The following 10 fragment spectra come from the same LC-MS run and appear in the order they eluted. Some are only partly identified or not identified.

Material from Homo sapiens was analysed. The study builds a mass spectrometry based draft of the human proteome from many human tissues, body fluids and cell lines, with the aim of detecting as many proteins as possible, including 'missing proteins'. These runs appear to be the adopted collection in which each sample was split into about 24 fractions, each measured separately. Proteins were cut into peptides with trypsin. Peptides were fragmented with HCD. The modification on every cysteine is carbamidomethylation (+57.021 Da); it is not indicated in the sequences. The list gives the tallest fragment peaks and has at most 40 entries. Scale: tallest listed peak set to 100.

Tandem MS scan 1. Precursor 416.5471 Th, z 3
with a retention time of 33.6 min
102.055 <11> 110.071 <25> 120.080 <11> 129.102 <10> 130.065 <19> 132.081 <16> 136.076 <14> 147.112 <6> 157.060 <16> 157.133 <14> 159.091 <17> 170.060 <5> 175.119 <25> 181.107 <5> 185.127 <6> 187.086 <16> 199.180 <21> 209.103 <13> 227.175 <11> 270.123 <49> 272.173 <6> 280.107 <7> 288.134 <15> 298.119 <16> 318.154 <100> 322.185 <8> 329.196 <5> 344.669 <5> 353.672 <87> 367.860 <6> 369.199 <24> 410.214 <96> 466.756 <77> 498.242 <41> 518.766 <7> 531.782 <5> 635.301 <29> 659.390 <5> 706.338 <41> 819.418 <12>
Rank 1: EWLLAHEGHR - 99%
Interpreted peaks:
y1	175.119
y3	369.199
y4	498.242
y5	635.301
y5^2	318.154
y6	706.338
y6^2	353.672
y7	819.418
y7^2	410.214
y8^2	466.756
y6-18^2	344.669
b2-18	298.119
a1	102.055
a2	288.134
int LA-28	157.133
int AH-28	181.107
int LA	185.127
int LL-28	199.180
int AH	209.103
int LL	227.175
int LAH	322.185
immonium H	110.071
immonium W	159.091

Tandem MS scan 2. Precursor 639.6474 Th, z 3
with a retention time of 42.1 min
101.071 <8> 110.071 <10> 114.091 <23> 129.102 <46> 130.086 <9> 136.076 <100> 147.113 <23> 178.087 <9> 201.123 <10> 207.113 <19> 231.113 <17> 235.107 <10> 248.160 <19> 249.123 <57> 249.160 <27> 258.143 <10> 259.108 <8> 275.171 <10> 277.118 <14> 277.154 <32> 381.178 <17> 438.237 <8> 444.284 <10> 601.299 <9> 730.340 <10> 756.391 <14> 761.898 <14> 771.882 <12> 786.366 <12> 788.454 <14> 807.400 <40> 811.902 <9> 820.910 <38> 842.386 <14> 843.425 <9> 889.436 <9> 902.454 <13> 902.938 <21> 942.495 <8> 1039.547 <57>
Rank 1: (+42.01)-AYEDQTKPVLEYYQK - 99%
Interpreted peaks:
y1	147.113
y2	275.171
y3	438.237
y4	601.299
y5	730.340
y6	843.425
y7	942.495
y8	1039.547
y12^2	756.391
y13^2	820.910
b2	277.118
y1-18	129.102
y1-17	130.086
y2-17	258.143
y13-18^2	811.902
b2-18	259.108
a2	249.123
immonium Q	101.071
immonium Y	136.076

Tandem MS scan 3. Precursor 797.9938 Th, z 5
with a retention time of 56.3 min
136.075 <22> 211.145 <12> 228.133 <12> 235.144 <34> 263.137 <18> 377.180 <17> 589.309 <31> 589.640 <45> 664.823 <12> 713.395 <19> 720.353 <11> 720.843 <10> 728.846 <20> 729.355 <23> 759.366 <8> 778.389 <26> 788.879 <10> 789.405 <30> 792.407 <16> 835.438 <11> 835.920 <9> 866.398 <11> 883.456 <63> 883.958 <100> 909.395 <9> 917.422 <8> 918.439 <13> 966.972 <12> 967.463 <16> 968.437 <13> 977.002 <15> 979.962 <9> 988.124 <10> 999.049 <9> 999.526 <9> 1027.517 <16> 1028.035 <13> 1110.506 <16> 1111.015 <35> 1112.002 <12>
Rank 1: VYNLDFNPPHVHGIDDVTGEPLVQQEDDKPEAVAAR selected as M+1 - 90%
Interpreted peaks:
y7	713.395
y12^2	664.823
y13^2	728.846
y14^2	778.389
y16^2	883.456
y16^3	589.309
b2	263.137
b3	377.180
b7	866.398
b16^2	917.422
b17^2	966.972
b20^2	1110.506
y13-17^2	720.353
a2	235.144
int PL	211.145
int NL	228.133
immonium Y	136.075
y16^3+i	589.640
y16^2+i	883.958
b20^2+i	1111.015

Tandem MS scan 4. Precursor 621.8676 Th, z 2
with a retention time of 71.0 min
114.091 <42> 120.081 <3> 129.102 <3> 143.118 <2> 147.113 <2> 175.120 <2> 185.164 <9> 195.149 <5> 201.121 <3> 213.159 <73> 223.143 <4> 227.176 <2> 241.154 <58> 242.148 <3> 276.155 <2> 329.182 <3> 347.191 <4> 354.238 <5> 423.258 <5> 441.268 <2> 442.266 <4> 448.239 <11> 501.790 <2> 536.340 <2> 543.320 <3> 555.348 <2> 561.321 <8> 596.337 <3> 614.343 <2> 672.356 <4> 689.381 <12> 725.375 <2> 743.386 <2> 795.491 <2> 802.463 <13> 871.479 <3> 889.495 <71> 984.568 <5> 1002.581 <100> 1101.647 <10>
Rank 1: (+42.01)-VVISLQLTAEK - 99%
Interpreted peaks:
y1	147.113
y2	276.155
y3	347.191
y4	448.239
y5	561.321
y6	689.381
y7	802.463
y8	889.495
y9	1002.581
y9^2	501.790
y10	1101.647
b2	241.154
b3	354.238
b4	441.268
b7	795.491
y1-18	129.102
y3-18	329.182
y6-17	672.356
y8-18	871.479
y9-18	984.568
b2-18	223.143
b4-18	423.258
b5-18	536.340
a1	114.091
a2	213.159
int IS	201.121
int LQ	242.148
int ISLQ	442.266

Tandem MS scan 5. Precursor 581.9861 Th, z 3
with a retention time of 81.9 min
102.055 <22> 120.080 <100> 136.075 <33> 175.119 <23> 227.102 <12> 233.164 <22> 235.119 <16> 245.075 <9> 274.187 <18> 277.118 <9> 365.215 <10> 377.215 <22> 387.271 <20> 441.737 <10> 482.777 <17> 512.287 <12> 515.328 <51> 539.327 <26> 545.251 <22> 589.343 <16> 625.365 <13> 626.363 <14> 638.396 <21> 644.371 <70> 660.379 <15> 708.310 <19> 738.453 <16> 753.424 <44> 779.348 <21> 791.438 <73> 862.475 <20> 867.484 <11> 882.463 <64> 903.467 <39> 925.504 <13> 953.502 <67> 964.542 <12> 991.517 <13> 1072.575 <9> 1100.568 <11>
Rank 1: (+42.01)-LRLNVDEAFEQLVR - 99%
Interpreted peaks:
y1	175.119
y2	274.187
y3	387.271
y4	515.328
y5	644.371
y6	791.438
y7	862.475
y8	991.517
b4	539.327
b5	638.396
b6	753.424
b6^2	377.215
b7	882.463
b7^2	441.737
b8	953.502
b9	1100.568
y5-18	626.363
a8	925.504
a9	1072.575
int DE	245.075
int FE	277.118
immonium E	102.055
immonium F	120.080

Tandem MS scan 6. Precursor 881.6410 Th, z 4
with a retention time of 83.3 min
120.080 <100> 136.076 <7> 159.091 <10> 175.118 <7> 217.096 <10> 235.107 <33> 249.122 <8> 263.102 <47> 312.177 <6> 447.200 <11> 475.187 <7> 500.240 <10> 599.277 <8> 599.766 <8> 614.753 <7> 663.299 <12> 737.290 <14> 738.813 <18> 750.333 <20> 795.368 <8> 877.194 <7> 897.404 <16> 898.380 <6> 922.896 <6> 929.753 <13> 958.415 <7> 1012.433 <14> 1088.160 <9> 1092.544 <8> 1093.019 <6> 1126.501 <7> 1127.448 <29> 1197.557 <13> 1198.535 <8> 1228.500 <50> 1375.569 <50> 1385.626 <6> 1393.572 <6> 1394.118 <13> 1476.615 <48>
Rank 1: FDSGSGWPSFHDVINSEAITFTDDFSYGMHR selected as M+1 - 70% / FDSGSGWPSFHDVIN(+0.98)SEAITFTDDFSYGMHR - 20%
Deamidation and a 13C precursor both add about 1 Da.
Interpreted peaks (first sequence):
y1	175.118
y2	312.177
y4	500.240
y5	663.299
y6	750.333
y7	897.404
y8	1012.433
y9	1127.448
y10	1228.500
y10^2	614.753
y11	1375.569
y12	1476.615
y12^2	738.813
b2	263.102
b7	737.290
b22^2	1198.535
b17-18^2	922.896
b18-18^2	958.415
a2	235.107
int TF	249.122
immonium F	120.080
immonium Y	136.076
immonium W	159.091

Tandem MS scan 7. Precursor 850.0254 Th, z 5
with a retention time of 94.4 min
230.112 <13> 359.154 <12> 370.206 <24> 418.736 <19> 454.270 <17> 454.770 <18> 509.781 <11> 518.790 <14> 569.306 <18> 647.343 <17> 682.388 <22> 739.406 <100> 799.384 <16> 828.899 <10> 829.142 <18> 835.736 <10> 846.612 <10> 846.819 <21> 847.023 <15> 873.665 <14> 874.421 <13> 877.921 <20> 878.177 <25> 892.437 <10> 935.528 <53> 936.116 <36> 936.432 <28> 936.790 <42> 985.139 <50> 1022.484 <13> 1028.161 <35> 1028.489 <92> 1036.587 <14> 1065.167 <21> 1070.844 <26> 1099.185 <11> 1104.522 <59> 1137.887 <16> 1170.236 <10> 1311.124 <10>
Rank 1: (+42.01)-LREQLGPVTQEFWDNLEKETEGLRQEMSKDLEEVK - 90%
Interpreted peaks:
y23^3	936.116
y24^3	985.139
y25^3	1028.161
y26^3	1070.844
y27^3	1104.522
b4	569.306
b5	682.388
b6	739.406
b6^2	370.206
b7^2	418.736
b8	935.528
b9	1036.587
b9^2	518.790
b11^2	647.343
b9-18^2	509.781
precursor-17^5	846.612
int TQ	230.112
int TQE	359.154
precursor-17^5+i	846.819
precursor-17^5+2i	847.023
y25^3+i	1028.489

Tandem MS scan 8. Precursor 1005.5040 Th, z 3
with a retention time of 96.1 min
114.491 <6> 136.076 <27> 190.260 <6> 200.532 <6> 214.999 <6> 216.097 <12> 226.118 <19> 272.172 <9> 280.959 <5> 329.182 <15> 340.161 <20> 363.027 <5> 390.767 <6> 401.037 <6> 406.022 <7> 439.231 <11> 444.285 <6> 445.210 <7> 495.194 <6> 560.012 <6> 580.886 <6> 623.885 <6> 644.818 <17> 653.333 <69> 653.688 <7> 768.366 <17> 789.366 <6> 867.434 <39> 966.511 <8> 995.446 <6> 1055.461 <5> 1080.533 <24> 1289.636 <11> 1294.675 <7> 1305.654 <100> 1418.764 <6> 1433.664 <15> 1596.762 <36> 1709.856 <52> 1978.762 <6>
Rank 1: TNLVTFFHTDLSGYLPQNVVDSFFPR - 90%
Interpreted peaks:
y2	272.172
y5	653.333
y6	768.366
y7	867.434
y8	966.511
y9	1080.533
y11	1305.654
y12	1418.764
b2	216.097
b3	329.182
b11	1289.636
b14	1596.762
b15	1709.856
y11-17^2	644.818
int PQ	226.118
int PQN	340.161
int PQNV	439.231
immonium Y	136.076

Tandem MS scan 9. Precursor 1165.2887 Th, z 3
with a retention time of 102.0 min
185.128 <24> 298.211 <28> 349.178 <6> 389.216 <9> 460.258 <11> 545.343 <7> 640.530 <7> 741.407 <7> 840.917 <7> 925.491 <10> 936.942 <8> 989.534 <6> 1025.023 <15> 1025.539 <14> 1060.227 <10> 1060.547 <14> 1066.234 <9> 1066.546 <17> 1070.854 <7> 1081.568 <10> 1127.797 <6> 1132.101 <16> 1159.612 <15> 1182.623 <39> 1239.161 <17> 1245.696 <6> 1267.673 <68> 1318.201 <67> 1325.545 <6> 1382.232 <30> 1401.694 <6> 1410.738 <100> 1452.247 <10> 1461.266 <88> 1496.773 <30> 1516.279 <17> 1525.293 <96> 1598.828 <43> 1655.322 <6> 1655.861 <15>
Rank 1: IAIFGATGQTGLTTLAQAVQAGYEVTVLVRDSSR - 99%
Interpreted peaks:
y3	349.178
y17^2	925.491
y19^2	1025.023
y20^2	1081.568
y21^2	1132.101
y22^2	1182.623
y23^2	1239.161
y24^2	1267.673
y25^2	1318.201
y26^2	1382.232
y27^2	1410.738
y28^2	1461.266
y29^2	1496.773
y30^2	1525.293
y31^2	1598.828
b2	185.128
b3	298.211
y28-18^2	1452.247
y30-18^2	1516.279
precursor-17^3	1159.612
int AIFG	389.216

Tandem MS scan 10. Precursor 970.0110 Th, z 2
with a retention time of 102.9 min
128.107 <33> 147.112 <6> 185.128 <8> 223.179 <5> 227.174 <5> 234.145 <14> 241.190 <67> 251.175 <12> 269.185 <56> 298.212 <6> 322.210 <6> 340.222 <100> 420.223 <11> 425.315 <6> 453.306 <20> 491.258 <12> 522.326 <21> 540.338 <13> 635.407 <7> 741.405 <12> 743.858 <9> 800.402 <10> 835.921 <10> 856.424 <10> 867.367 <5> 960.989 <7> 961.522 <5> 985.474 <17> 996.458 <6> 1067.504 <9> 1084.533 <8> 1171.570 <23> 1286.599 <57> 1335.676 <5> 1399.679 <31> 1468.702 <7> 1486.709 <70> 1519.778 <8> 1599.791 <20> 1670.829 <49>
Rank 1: (+42.01)-LIALSIDSVEDHLAWSK - 99%
Interpreted peaks:
y1	147.112
y2	234.145
y3	420.223
y4	491.258
y6	741.405
y7	856.424
y8	985.474
y9	1084.533
y10	1171.570
y11	1286.599
y12	1399.679
y13	1486.709
y13^2	743.858
y14	1599.791
y14^2	800.402
y15	1670.829
y15^2	835.921
b2	269.185
b3	340.222
b4	453.306
b5	540.338
b12	1335.676
b14	1519.778
y9-17	1067.504
y13-18	1468.702
b2-18	251.175
b3-18	322.210
b5-18	522.326
b6-18	635.407
a1	128.107
a2	241.190
int IA	185.128
int IAL	298.212